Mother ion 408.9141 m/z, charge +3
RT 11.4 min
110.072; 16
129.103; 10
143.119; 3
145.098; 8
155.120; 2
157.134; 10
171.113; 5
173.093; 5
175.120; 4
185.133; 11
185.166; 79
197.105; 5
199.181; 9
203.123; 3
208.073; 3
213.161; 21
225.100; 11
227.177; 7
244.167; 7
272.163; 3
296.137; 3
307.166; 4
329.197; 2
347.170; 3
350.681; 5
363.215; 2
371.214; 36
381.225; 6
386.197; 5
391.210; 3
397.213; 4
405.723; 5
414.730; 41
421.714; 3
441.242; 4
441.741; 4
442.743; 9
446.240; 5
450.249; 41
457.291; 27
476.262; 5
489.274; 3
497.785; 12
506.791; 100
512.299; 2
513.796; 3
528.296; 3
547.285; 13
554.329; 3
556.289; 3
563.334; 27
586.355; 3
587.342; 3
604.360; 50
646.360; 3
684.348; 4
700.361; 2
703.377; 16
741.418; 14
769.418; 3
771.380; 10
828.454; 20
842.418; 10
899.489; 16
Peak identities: 244.167: y2 +PK, 457.291: y4 +GR, 604.360: y5 +F, 741.418: y6 +H, 371.214: y6++, 828.454: y7 +S, 414.730: y7++, 899.489: y8 +A, 450.249: y8++, 506.791: y9++ +L, 563.334: y10++ +I, 213.161: b2 +VI, 129.103: y1-H2O, 405.723: y7-H2O++, 441.242: y8-H2O++, 497.785: y9-H2O++, 554.329: y10-H2O++, 185.166: a2, 197.105: int SH-CO, 199.181: int IL-CO, 225.100: int SH, 227.177: int IL, 272.163: int LAS, 296.137: int ASH, 110.072: imm(H), 441.741: y8-H2O++ iso1
Interpretation: VILASHFGRPK (confident, 99%)
Modified residues: none; Elemental formula: C57H93N17O13; Backbone bonds with an ion: 8 of 10; Protein match: Phosphoglycerate kinase (pgk, A0A8S0WDY2); Species: Acididesulfobacillus acetoxydans
Likely also present: TALVASGDLSHR, 3+, precursor 409.56. Ions: 173.093: b2, 175.120: y1, 512.299: y4, 684.348: y6, 771.380: y7, 842.418: y8

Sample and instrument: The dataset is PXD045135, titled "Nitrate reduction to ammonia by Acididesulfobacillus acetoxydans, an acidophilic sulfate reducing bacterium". organism=Acididesulfobacillus acetoxydans. Recorded for this sample: strain: DSM 29876; material: cells; medium: anoxic basal medium with glycerol and yeast extract; time: mid-exponential phase; treatment: nitrate as electron acceptor (20 mM nitrate). For digestion, trypsin was used. Spectra from Orbitrap Exploris 480, fragmentation method HCD.